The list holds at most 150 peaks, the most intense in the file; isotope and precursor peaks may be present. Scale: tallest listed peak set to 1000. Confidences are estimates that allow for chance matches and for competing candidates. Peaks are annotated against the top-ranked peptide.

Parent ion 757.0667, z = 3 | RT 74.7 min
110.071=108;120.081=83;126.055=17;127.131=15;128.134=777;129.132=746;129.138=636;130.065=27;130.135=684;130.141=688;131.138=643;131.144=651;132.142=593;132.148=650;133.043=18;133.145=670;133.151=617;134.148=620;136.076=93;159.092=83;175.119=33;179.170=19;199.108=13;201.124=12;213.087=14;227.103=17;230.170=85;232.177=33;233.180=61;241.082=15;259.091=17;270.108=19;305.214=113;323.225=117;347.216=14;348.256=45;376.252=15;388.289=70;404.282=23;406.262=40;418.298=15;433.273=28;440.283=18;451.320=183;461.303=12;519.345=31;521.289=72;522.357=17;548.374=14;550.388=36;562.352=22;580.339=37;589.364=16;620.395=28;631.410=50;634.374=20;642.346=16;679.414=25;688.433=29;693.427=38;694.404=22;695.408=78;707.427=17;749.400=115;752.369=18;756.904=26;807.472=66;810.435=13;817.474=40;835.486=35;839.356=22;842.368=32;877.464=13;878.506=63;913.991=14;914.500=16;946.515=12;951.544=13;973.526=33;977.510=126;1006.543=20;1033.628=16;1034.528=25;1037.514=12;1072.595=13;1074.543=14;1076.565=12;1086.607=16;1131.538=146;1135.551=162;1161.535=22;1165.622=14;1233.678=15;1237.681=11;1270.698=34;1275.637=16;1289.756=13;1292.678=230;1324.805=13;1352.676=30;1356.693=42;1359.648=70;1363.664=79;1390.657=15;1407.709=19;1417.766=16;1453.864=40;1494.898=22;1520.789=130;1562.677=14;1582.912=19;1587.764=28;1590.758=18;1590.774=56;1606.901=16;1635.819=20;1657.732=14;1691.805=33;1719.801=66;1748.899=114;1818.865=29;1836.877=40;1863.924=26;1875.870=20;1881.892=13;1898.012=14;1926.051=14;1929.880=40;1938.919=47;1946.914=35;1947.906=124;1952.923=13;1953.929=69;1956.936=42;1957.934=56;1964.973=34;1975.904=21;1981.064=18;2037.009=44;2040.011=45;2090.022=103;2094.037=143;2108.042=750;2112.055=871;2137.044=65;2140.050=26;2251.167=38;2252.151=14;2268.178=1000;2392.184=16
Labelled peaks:
* 451.320 = y1 +K(+304.21)
* 550.388 = y2 +V
* 973.526 = y6
* 1072.595 = y7 +V
* 1292.678 = y9 +GY
* 1407.709 = y10 +D
* 1520.789 = y11 +L
* 1635.819 = y12 +D
* 1748.899 = y13 +L
* 1863.924 = y14 +D
* 406.262 = b1 +(+304.21)-T
* 521.289 = b2 +D
* 634.374 = b3 +L
* 749.400 = b4 +D
* 977.510 = b6 +LD
* 1034.528 = b7 +G
* 1719.801 = b13
* 1818.865 = b14 +V
* 1006.543 = a7
* 1691.805 = a13
* 136.076 = imm. Y
* 305.214 = intact tag
* 127.131 = reporter ion
* 128.134 = reporter ion
* 129.132 = reporter ion
* 129.138 = reporter ion
* 130.135 = reporter ion
* 130.141 = reporter ion
* 131.138 = reporter ion
* 131.144 = reporter ion
* 132.142 = reporter ion
* 132.148 = reporter ion
* 133.145 = reporter ion
* 133.151 = reporter ion
* 134.148 = reporter ion
Putative peptide: (+304.21)-TDLDLDGYVSGQEVK(+304.21), carrying a sodium ion in place of a proton (+21.982 Da) at an undetermined site (90%)
From protein: Epidermal growth factor receptor substrate 15-like 1 (Eps15l1, A0A8I6A726); Species: Rattus norvegicus; Precursor neutral mass: 2268.178 Da

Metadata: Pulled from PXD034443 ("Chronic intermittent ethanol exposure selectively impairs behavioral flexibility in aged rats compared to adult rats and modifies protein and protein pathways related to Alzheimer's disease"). The sample was prepared from Rattus norvegicus. Sample details: material: hippocampus; time: aged (70 weeks old at start); tmt mix: ethanol gavage and water gavage rats; fraction: 17. The protein sample was treated with trypsin for digestion. Tandem mass spectra were obtained on Q Exactive HF.